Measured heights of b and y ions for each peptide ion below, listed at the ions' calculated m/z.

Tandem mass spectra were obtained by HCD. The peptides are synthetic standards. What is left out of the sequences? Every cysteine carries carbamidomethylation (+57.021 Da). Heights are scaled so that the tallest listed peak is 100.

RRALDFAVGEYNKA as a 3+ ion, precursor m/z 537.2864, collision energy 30
218.150	17	y2
306.682	64	b5²⁺
332.193	4	y3
380.217	6	b6²⁺
415.735	13	b7²⁺
465.269	17	b8²⁺
493.780	15	b9²⁺
495.256	4	y4
558.301	100	b10²⁺
612.358	6	b5
639.833	55	b11²⁺
681.320	4	y6
696.855	77	b12²⁺
830.463	2	b7
998.494	6	y9

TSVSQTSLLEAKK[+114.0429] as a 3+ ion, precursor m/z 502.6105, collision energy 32
189.087	47	b2
261.156	33	y1
288.155	7	b3
351.711	9	y5²⁺
375.187	6	b4
389.251	58	y2
460.288	76	y3
503.246	10	b5
589.330	100	y4
604.294	7	b6
691.326	4	b7
702.414	97	y5
804.410	5	b8
815.499	33	y6
902.531	35	y7
917.494	8	b9
1003.578	30	y8
1218.669	3	y10

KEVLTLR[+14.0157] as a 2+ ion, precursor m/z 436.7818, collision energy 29
189.135	16	y1
258.145	7	b2
302.219	4	y2
357.213	6	b3
403.266	18	y3
470.297	2	b4
516.350	42	y4
615.419	94	y5
744.461	100	y6

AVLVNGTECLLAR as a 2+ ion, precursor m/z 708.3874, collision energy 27
171.113	33	b2
175.119	5	y1
246.156	11	y2
284.197	73	b3
359.240	7	y3
383.265	15	b4
472.324	3	y4
497.308	3	b5
517.258	9	y9²⁺
566.793	7	y10²⁺
623.335	14	y11²⁺
632.355	9	y5
761.397	13	y6
862.445	12	y7
919.467	46	y8
1033.510	100	y9
1057.535	1	b10
1132.578	38	y10
1245.662	13	y11

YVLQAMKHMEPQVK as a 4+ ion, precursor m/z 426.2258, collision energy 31
147.113	38	y1
236.150	28	y4²⁺
246.181	24	y2
263.139	30	b2
374.240	6	y3
376.223	2	b3
434.721	28	y7²⁺
442.893	2	y11³⁺
471.293	100	y4
480.588	15	y12³⁺
486.260	2	b8²⁺
498.768	11	y8²⁺
564.289	20	y9²⁺
599.807	67	y10²⁺
616.302	2	b10²⁺
663.836	39	y11²⁺
664.828	23	b11²⁺
720.379	24	y12²⁺
731.376	26	y6
868.435	39	y7
996.530	7	y8
1127.570	1	y9

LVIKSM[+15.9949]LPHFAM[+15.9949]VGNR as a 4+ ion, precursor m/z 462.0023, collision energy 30
175.119	23	y1
213.160	62	b2
289.162	13	y2
346.183	96	y3
394.895	5	b10³⁺
418.574	6	b11³⁺
445.252	48	y4
474.229	17	y8²⁺
507.255	52	y13³⁺
518.305	28	b9²⁺
522.756	50	y9²⁺
544.950	33	y14³⁺
577.973	13	y15³⁺
579.298	15	y10²⁺
591.839	6	b10²⁺
592.287	15	y5
627.357	24	b11²⁺
663.324	31	y6
696.332	100	y12²⁺
700.875	6	b12²⁺
760.379	55	y13²⁺
810.393	34	y7
947.452	5	y8
1044.504	24	y9